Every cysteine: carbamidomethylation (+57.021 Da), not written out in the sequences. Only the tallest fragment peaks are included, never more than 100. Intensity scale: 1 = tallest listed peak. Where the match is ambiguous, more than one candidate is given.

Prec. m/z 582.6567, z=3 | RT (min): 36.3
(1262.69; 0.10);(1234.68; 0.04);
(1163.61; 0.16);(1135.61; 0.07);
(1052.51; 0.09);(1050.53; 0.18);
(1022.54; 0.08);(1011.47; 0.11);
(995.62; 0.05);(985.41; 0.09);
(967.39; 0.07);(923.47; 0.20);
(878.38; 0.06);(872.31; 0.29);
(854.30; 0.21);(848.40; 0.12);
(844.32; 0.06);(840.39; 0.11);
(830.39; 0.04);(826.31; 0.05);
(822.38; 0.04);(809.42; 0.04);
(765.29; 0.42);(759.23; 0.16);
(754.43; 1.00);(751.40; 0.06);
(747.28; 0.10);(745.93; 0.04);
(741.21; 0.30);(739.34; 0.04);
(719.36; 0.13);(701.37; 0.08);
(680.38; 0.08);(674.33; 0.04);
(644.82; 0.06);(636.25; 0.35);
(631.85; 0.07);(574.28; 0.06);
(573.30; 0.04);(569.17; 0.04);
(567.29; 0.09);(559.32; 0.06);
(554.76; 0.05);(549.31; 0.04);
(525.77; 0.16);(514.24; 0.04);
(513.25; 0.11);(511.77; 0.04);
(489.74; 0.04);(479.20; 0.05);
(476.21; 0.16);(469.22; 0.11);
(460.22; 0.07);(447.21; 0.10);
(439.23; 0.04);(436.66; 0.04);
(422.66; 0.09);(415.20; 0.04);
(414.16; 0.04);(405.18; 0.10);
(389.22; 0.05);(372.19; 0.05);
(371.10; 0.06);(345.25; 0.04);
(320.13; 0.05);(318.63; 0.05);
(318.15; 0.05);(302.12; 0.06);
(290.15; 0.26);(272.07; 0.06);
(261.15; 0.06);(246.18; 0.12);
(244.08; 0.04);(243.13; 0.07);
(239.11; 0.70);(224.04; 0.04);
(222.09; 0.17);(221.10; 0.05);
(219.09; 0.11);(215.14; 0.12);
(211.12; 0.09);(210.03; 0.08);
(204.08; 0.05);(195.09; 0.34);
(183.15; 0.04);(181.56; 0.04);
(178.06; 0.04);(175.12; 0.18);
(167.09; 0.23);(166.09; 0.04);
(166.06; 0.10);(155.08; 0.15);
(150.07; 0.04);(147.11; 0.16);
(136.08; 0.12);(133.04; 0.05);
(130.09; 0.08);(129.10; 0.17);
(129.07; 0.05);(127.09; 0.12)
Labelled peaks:
ion	m/z
y1	147.11
y2	246.18
y3	345.25
y9	995.62
y14++	754.43
b2	239.11
b8	848.40
b12++	644.82
b13++	701.37
y1-H2O	129.10
y1-NH3	130.09
y14-NH3++	745.93
b2-H2O	221.10
b8-H2O	830.39
a2	211.12
PSGRD internal	513.25
Call: THPSGRDPETPIIVVK, 90%
Modified residues: none
Elemental formula: C77H128N22O24
Calculated monoisotopic mass: 1744.9472 Da
Precursor mass error: +0.6 ppm
Intensity explained: 26%
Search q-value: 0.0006
Protein's organism: Homo sapiens

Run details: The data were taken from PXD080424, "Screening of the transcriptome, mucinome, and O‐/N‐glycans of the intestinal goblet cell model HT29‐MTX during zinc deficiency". Taxonomy: Homo sapiens. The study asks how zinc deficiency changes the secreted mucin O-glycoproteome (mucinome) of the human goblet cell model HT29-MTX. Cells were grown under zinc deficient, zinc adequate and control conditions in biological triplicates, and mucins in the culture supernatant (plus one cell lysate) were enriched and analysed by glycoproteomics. The proteins had been digested by trypsin. Mass spectrometer: Orbitrap Eclipse. Fragmentation method: HCD.